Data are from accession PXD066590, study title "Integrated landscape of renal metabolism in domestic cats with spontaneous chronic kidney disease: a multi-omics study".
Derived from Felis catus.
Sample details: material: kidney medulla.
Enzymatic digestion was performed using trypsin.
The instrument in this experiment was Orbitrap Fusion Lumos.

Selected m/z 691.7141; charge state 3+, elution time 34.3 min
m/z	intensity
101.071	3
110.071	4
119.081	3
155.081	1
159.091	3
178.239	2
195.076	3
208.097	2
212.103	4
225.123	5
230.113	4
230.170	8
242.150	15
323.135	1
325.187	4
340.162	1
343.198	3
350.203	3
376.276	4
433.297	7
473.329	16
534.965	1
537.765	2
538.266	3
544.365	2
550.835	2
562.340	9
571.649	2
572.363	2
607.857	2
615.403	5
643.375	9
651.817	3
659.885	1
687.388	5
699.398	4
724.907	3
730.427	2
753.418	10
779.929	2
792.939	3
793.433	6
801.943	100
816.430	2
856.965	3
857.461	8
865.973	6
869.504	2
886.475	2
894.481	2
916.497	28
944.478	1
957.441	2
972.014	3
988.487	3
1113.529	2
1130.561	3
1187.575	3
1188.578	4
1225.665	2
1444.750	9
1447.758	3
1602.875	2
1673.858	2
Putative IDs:
* IQTQPGYANTLRDAAPK[TMT6plex]	near certain
Mods: a TMT 6/10/11-plex tag on K17
Theoretical neutral mass: 2072.1217 Da
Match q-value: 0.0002
Protein match: Solute carrier family 25 member 3 (SLC25A3, A0ABI7Z7D7)
Organism: Felis catus
Precursor neutral mass: 2072.120 Da
Identified fragments:
101.071	3	imm Q
110.071	4	?
119.081	3	?
155.081	1	int PG
159.091	3	?
178.239	2	?
195.076	3	?
208.097	2	?
212.103	4	int QT-H2O
225.123	5	b2-NH3
230.113	4	int QT
230.170	8	cleaved tag
242.150	15	b2
323.135	1	?
325.187	4	b3-H2O
340.162	1	?
343.198	3	b3
350.203	3	?
376.276	4	y1
433.297	7	?
473.329	16	y2
534.965	1	?
537.765	2	?
538.266	3	?
544.365	2	y3
550.835	2	y8^2+
562.340	9	?
571.649	2	?
572.363	2	?
607.857	2	y9^2+
615.403	5	y4
643.375	9	y10^2+
651.817	3	?
659.885	1	?
687.388	5	?
699.398	4	?
724.907	3	y11^2+
730.427	2	y5
753.418	10	y12^2+
779.929	2	?
792.939	3	y13-H2O^2+
793.433	6	y13-NH3^2+
801.943	100	y13^2+
816.430	2	?
856.965	3	y14-H2O^2+
857.461	8	y14-NH3^2+
865.973	6	y14^2+
869.504	2	y6-NH3
886.475	2	?
894.481	2	?
916.497	28	y15^2+
944.478	1	?
957.441	2	?
972.014	3	y16-NH3^2+
988.487	3	?
1113.529	2	?
1130.561	3	?
1187.575	3	?
1188.578	4	?
1225.665	2	?
1444.750	9	?
1447.758	3	?
1602.875	2	y13
1673.858	2	?